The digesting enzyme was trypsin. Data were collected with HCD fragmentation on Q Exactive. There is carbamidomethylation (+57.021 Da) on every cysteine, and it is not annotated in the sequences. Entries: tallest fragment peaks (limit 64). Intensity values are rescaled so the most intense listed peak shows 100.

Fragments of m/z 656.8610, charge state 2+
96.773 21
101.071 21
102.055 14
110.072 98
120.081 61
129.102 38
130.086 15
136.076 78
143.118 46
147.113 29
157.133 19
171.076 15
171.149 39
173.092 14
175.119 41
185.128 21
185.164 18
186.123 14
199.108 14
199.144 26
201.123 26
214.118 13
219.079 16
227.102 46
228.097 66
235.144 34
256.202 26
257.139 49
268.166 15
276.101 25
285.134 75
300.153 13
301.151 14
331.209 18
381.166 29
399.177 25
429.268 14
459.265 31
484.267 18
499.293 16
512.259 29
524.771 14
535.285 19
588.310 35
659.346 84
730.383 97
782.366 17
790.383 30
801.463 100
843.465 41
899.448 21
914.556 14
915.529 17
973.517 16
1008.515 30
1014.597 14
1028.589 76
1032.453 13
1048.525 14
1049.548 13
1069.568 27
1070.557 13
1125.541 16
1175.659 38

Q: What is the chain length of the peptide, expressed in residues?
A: Peptide length = 11 residues.

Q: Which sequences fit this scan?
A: HFNIPVIYGPR 99%

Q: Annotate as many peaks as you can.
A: 110.072 = immonium H, 120.081 = immonium F, 136.076 = immonium Y, 175.119 = y1, 257.139 = a2, 285.134 = b2, 381.166 = b3-H2O, 399.177 = b3, 484.267 = a4, 512.259 = b4, 588.310 = y5-NH3, 801.463 = y7, 1028.589 = y9, 1175.659 = y10
Probable co-eluting peptide: VVSVNVDDAPEIAAEQGVR/3 at m/z 656.67, with 199.144 = b2, 331.209 = y3, 459.265 = y4, 659.346 = y6, 730.383 = y7, 843.465 = y8, 899.448 = b9, 1069.568 = y10, 1125.541 = b11